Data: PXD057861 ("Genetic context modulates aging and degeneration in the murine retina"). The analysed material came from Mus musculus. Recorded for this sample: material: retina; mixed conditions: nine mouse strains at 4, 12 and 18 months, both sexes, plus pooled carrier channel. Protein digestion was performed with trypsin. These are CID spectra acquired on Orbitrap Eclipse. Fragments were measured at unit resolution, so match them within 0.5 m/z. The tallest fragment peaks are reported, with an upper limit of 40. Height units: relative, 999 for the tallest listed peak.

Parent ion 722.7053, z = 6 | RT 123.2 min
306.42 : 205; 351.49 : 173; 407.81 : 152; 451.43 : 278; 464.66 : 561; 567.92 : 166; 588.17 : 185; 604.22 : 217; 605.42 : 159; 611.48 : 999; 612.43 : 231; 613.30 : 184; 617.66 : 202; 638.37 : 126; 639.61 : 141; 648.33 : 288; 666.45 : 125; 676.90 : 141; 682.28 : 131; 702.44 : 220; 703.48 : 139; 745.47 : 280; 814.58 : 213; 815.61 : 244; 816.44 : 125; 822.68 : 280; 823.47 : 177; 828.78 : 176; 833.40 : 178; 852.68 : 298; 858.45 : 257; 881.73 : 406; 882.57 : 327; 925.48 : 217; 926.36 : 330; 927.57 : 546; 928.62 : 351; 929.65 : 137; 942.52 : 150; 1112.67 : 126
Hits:
1. [TMTpro]-APMPLLPSPPPPEPESSEDPISPPEPQDLSSSIC[Carbamidomethyl]K[TMTpro], 0.60
2. anything else, 0.40
Precursor neutral mass: 4330.188 Da
Annotation: y2++ 306.42 | y1 451.43 | b6++ 464.66 | y2 611.48 | y2 iso1 612.43 | b5 814.58 | y13++ 881.73 | b6 927.57 | b6 iso1 928.62